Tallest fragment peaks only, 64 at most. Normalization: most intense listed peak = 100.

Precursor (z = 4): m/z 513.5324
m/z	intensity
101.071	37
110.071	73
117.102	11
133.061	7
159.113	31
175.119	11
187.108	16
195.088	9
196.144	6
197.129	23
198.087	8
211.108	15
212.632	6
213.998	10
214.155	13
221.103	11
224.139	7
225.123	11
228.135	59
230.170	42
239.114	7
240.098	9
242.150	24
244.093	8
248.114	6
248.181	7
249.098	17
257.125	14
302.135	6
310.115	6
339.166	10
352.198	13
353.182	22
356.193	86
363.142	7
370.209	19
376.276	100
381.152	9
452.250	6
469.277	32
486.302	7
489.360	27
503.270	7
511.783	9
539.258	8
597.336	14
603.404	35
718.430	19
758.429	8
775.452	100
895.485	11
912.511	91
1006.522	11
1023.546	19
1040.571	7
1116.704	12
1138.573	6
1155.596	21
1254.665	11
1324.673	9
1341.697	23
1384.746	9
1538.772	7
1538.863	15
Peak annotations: 376.276: y1 | 489.360: y2 | 603.404: y3 | 718.430: y4 | 775.452: y5 | 912.511: y6 | 1040.571: y7 | 1155.596: y8 | 1254.665: y9 | 1341.697: y10 | 228.135: b2 | 356.193: b3 | 469.277: b4 | 597.336: b5 | 758.429: y5-NH3 | 895.485: y6-NH3 | 1023.546: y7-NH3 | 511.783: y7-H2O 2+ | 1138.573: y8-NH3 | 1324.673: y10-NH3 | 211.108: b2-NH3 | 339.166: b3-NH3 | 452.250: b4-NH3 | 159.113: int. SV-CO | 187.108: int. SV | 195.088: int. HG | 214.155: int. QL-CO | 242.150: int. QL | 244.093: int. DQ | 257.125: int. QQ | 302.135: int. SVD | 310.115: int. HGD | 370.209: int. QQL | 381.152: int. DQH | 101.071: immonium Q | 110.071: immonium H | 230.170: intact tag
Call: VQQLQISVDQHGDNLK[+229.1629]
Confidence: 99%
Mods: a TMT 6/10/11-plex tag on K16 | Elemental formula: C85[13C]4H148N25[15N]O29 | Calculated monoisotopic mass: 2050.1010 Da | Mass error: -0.2 ppm | Explained intensity: 79% | Cleavages seen: 14 of 15 | Taxon: Homo sapiens | Precursor neutral mass: 2050.100 Da | Order not fixed by the main ion series: V1-Q2

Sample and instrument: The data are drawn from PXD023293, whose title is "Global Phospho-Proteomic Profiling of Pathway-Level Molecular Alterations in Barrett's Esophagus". Sample from Homo sapiens. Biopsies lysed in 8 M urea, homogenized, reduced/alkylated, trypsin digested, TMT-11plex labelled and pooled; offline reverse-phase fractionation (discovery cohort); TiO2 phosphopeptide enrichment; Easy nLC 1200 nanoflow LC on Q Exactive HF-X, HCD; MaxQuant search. The sample: material: esophageal biopsy; multiplexed: Barrett's esophagus, paired adjacent normal and non-Barrett's control biopsies. The proteins underwent trypsin digestion. Data acquired on Q Exactive HF-X. Fragments with a clear isotope pattern were recalculated as singly charged ions.